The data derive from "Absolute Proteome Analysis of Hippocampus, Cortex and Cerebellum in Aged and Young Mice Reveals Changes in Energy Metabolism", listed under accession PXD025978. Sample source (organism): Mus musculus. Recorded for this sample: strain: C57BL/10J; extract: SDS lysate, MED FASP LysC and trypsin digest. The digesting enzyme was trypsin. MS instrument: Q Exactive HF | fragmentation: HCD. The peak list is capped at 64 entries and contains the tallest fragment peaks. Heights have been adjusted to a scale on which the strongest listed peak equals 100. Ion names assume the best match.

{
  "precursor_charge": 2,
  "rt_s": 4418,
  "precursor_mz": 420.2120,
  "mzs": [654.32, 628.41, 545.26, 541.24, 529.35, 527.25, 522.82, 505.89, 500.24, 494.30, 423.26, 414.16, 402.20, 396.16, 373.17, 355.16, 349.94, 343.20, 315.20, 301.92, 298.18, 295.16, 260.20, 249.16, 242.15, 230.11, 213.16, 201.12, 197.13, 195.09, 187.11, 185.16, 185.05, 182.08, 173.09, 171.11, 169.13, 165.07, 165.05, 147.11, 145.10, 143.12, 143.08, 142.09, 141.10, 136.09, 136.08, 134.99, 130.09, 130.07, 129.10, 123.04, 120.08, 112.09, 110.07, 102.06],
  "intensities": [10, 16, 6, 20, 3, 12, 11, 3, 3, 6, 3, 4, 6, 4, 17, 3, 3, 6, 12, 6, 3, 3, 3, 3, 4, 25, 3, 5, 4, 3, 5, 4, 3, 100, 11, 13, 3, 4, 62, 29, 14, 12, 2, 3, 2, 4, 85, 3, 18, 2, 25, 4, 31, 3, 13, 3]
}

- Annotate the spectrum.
  y1	182.08
y2	295.16
b2	173.09
b3	230.11
b4	343.20
b6	545.26
b6-18	527.25
a2	145.10
a4	315.20
int. AGL	242.15
int. GLSD	373.17
Imm-Y	136.08

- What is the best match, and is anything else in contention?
  TAGLSDLY
Conf.: very high, 99%

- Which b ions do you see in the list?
  b2, b3, b4 and b6.

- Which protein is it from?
  Tumor susceptibility gene 101 protein (Tsg101, Q61187), residues 384 to 391.

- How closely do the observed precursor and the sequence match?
  The error is +2.6 ppm relative to the theoretical m/z of 420.2109.